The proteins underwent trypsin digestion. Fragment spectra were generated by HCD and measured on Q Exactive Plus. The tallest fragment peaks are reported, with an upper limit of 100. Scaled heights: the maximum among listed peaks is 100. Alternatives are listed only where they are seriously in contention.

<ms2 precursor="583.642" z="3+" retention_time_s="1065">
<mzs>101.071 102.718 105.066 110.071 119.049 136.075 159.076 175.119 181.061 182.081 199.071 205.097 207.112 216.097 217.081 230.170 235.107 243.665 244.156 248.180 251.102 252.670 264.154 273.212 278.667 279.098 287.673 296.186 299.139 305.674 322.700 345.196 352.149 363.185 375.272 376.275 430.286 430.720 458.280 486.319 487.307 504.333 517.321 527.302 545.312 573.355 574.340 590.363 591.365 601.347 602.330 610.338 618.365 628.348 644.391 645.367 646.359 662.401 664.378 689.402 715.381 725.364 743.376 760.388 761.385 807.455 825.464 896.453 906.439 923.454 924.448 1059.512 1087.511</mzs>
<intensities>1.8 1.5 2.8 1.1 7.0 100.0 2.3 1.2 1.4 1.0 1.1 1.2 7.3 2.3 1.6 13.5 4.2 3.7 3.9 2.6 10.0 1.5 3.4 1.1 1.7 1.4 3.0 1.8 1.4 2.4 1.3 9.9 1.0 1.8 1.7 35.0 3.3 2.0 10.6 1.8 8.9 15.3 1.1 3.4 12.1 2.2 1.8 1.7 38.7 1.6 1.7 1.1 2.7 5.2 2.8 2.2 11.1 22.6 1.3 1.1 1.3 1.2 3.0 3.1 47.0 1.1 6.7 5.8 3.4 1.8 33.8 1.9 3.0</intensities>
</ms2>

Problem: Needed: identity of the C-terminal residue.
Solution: Lysine, symbol K.

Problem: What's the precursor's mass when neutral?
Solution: The value is 1747.904 Da, the product of (m/z − 1.00728) and 3.

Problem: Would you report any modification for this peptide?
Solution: Yes. To report: a TMT 6/10/11-plex tag on the N-terminus, deamidation on N5 and a TMT 6/10/11-plex tag on K11.

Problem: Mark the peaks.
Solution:
136.075,imm. Y
761.385,b5
591.365,y3
376.275,y1
924.448,b6
662.401,y4
504.333,y2
230.170,cleaved tag
545.312,b3
646.359,b4
458.280,b2
251.102,N(deam)Y-CO internal
345.196,b1
487.307,y2-NH3
207.112,YA-CO internal
825.464,y5
896.453,a6
628.348,b4-H2O
235.107,YA internal
244.156,y2-NH3++
906.439,b6-H2O
527.302,b3-H2O
430.286,a2
1087.511,b7
743.376,b5-H2O
287.673,y3-NH3++
644.391,y4-H2O
618.365,a4
216.097,SQ internal
159.076,AS internal
573.355,y3-H2O
1059.512,a7
296.186,y3++
574.340,y3-NH3
101.071,imm. Q
486.319,y2-H2O
217.081,TN(deam) internal
252.670,y2++
279.098,N(deam)Y internal
322.700,y4-H2O++
517.321,a3
199.071,TN(deam)-H2O internal
807.455,y5-H2O

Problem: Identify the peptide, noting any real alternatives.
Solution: (tmt)-DISTN(deam)YYASQK(tmt)
Probability: 99%

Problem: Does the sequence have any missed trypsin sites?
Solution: None present.

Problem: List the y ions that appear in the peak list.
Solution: y1, y2, y3, y4 and y5.